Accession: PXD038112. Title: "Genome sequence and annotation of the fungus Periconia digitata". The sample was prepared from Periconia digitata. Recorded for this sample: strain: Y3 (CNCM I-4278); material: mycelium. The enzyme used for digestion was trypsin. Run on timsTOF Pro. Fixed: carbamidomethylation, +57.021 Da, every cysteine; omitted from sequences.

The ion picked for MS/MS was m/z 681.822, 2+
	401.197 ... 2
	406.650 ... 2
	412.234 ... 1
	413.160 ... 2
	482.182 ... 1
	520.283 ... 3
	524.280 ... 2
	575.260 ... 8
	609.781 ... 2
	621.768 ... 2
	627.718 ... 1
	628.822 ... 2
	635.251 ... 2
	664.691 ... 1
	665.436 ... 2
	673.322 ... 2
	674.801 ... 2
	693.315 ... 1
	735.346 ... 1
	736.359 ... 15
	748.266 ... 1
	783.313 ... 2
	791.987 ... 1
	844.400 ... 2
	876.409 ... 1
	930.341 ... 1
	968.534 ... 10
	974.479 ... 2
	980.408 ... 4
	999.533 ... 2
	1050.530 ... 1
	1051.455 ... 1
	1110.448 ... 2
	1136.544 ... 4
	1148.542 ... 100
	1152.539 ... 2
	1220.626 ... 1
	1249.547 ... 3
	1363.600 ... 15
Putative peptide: LTPAEDPDVYSR, probability 90%
Chemical formula: C59H91N15O22
Theoretical neutral mass: 1361.6463 Da
Explained intensity: 61%
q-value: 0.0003
Species: Periconia digitata
Precursor neutral mass: 1361.629 Da
Explained peaks: 524.280 y4, 673.322 parent-NH3(2+), 736.359 y6, 980.408 y8, 1051.455 y9, 1148.542 y10, 1249.547 y11